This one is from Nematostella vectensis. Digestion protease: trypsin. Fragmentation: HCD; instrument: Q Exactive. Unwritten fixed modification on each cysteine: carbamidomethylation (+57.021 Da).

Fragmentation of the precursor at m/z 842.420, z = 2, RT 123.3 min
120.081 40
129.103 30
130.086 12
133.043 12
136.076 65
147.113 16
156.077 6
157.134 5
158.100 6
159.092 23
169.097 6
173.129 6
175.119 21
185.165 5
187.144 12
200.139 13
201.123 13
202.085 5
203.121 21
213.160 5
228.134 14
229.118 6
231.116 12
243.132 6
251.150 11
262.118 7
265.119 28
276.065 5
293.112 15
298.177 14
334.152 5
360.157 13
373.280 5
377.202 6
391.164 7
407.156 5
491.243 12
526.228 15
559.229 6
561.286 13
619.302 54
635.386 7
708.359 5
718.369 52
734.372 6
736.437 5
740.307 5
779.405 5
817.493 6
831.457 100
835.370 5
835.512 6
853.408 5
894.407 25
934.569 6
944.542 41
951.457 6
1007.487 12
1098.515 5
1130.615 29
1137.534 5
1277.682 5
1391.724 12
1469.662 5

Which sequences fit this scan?
YEGGFWLIVGANTEK, 0.99

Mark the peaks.
imm(F) 120.081 | y1-H2O 129.103 | y1-NH3 130.086 | imm(Y) 136.076 | y1 147.113 | imm(W) 159.092 | int IV-CO 185.165 | int IV 213.160 | int VGA 228.134 | int GGF 262.118 | a2 265.119 | b2 293.112 | int FW 334.152 | y3 377.202 | b4 407.156 | y4 491.243 | y6 619.302 | y7 718.369 | b6 740.307 | y8 831.457 | b7-H2O 835.370 | y9 944.542 | y10 1130.615 | y11 1277.682 | y13 1391.724

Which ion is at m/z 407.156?
The ion b4 gives the peak at m/z 407.156; it corresponds to the first 4 residues (YEGG), charge 1+.